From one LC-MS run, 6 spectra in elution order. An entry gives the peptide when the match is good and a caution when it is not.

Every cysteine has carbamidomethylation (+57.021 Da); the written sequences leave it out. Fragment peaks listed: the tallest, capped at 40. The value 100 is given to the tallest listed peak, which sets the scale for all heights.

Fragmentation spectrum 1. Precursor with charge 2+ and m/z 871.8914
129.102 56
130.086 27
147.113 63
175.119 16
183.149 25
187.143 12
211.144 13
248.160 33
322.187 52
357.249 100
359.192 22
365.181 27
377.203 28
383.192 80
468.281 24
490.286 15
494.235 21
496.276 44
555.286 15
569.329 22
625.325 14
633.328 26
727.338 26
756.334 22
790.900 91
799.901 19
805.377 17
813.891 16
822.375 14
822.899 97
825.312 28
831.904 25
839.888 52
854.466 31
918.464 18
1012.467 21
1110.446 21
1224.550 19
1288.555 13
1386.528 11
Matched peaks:
y1-H2O+: 129.102
y1-NH3+: 130.086
y1+: 147.113
internal PL-CO: 183.149
a2+: 187.143
internal PL: 211.144
y3+: 357.249
y4-H2O+: 468.281
b5-H3PO4+: 555.286
y5-CH4SO+: 569.329
y5+: 633.328
b7-H3PO4+: 727.338
y7+: 805.377
p-H3PO4++: 822.899
b7+: 825.312
p-CH4SO++: 839.888
y8-CH4SO+: 854.466
y8+: 918.464
b10-H3PO4+: 1012.467
b10+: 1110.446
b12-H3PO4+: 1288.555
b12+: 1386.528
Candidates, best first:
#1 TLDRS[Phospho]GDLGDM[Oxidation]EPLK | moderate
#2 T[Phospho]LDRSGDLGDM[Oxidation]EPLK | very weak
These differ only in where the modification sits.
Species: Homo sapiens
Measured neutral mass: 1741.768 Da

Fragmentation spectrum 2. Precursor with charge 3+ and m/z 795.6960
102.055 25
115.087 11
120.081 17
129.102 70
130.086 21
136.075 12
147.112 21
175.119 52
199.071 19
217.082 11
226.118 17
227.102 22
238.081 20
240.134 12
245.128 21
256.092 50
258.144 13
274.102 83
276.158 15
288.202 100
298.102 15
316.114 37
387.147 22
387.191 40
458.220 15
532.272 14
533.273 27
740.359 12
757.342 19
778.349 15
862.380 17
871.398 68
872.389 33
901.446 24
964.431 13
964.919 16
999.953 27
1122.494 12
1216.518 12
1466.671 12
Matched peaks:
a1+: 102.055
y1-H2O+: 129.102
y1-NH3+: 130.086
y1+: 147.112
b2-H2O+: 199.071
b2+: 217.082
internal EP: 227.102
b3-H2O+: 256.092
y2-H2O+: 258.144
b3+: 274.102
y2+: 276.158
internal EGE-H2O: 298.102
internal EGE: 316.114
b4+: 387.191
b5+: 458.220
y6+: 757.342
y15-H2O++: 862.380
y15++: 871.398
y7+: 872.389
y17++: 964.431
y18++: 999.953
Candidates, best first:
#1 [Formyl]-TSGLAGEPEGELSKEDHENTEK | weak
Measured neutral mass: 2384.066 Da

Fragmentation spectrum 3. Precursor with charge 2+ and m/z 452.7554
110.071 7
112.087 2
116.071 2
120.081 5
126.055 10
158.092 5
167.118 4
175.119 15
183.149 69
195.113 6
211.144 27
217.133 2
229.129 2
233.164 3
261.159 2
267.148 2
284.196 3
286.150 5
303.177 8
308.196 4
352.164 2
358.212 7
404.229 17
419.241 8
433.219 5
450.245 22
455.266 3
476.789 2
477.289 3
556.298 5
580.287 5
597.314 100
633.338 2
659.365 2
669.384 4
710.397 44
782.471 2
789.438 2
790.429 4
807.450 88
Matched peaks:
imm R-NH3: 112.087
imm F: 120.081
y1-NH3+: 158.092
a2+: 167.118
y1+: 175.119
internal PI-CO: 183.149
b2+: 195.113
internal PI: 211.144
y2-NH3+: 229.129
internal IF-CO: 233.164
internal IF: 261.159
y3-NH3+: 286.150
y3+: 303.177
b3+: 308.196
internal FFG: 352.164
internal PIF: 358.212
y7++: 404.229
y4-NH3+: 433.219
y4+: 450.245
b4+: 455.266
y5-NH3+: 580.287
y5+: 597.314
internal PIFFGA: 633.338
y6+: 710.397
y7-NH3+: 790.429
y7+: 807.450
Candidates, best first:
#1 PPIFFGAR | very strong
Species: Homo sapiens
Measured neutral mass: 903.496 Da
Residues whose order the peaks leave open: G6-A7

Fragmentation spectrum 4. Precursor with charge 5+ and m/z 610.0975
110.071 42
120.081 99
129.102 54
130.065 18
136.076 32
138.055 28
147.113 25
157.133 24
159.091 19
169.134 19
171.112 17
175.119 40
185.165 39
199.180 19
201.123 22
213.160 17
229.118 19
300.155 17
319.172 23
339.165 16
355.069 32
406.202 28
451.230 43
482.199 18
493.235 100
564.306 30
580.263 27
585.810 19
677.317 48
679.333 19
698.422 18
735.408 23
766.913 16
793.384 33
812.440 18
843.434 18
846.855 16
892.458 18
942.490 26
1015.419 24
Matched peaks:
imm H: 110.071
imm F: 120.081
y1+: 175.119
internal VL-CO: 185.165
internal LS: 201.123
internal VL: 213.160
internal LD: 229.118
internal LDA: 300.155
y3+: 319.172
y7++: 339.165
y4+: 406.202
y5+: 493.235
y6+: 580.263
b10++: 585.810
y7+: 677.317
b7+: 843.434
b8+: 942.490
Candidates, best first:
#1 KHEFLTSVLDALSTDMVHAASDPSSSSGR at M+1 | strong
Species: Homo sapiens
Measured neutral mass: 3045.451 Da (M+1 peak)
Residues whose order the peaks leave open: K1-S7, L9-D10, A11-D22, S27-G28

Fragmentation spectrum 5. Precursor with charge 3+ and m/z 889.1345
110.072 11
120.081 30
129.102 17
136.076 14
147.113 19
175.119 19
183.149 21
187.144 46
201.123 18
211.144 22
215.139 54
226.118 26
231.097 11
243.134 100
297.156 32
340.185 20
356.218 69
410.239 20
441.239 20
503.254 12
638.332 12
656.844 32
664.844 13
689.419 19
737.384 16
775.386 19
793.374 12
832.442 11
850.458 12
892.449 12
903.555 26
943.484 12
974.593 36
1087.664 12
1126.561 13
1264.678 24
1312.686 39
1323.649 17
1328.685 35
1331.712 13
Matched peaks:
imm H: 110.072
imm F: 120.081
y1-H2O+: 129.102
y1+: 147.113
internal PL-CO: 183.149
internal PL: 211.144
a2+: 215.139
internal PQ: 226.118
internal ET: 231.097
b2+: 243.134
internal PQA: 297.156
internal PLE: 340.185
b3+: 356.218
internal PQAL: 410.239
b4+: 503.254
y5+: 638.332
y11++: 656.844
y6+: 775.386
b8+: 943.484
y11+: 1312.686
Candidates, best first:
#1 LELM[Oxidation]PLETPQALPPMLVHGTFWK at M+1 | moderate
#2 LELM[Oxidation]PLETPQ[Deamidated]ALPPMLVHGTFWK | very weak
The 1 Da shift has two readings: isotope or deamidation.
Species: Homo sapiens
Measured neutral mass: 2664.382 Da (M+1 peak)

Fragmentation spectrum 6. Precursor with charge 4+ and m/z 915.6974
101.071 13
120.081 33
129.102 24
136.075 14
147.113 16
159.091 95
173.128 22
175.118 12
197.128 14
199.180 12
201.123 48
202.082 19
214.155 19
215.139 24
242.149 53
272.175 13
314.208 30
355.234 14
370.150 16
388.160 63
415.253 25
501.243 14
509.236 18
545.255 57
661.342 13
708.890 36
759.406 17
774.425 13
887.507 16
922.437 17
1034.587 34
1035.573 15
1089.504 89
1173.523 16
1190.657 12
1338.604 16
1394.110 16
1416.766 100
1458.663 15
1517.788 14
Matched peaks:
imm Q: 101.071
y1-H2O+: 129.102
y1+: 147.113
imm W: 159.091
b2+: 202.082
internal IQI: 355.234
b3-H2O+: 370.150
b3+: 388.160
b4+: 501.243
y9++: 545.255
y9+: 1089.504
Candidates, best first:
#1 NSWIQIIQDTINTLNRDEDEGIPSENEEEKK at M+2 | weak
Measured neutral mass: 3658.760 Da (M+2 peak)

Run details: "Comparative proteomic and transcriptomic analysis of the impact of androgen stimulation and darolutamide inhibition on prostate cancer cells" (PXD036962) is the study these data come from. The sample was sourced from Homo sapiens. The sample: strain: VCaP; material: prostate cancer cell line. The proteins had been digested by trypsin. Instrument: Q Exactive Plus; fragmentation: HCD.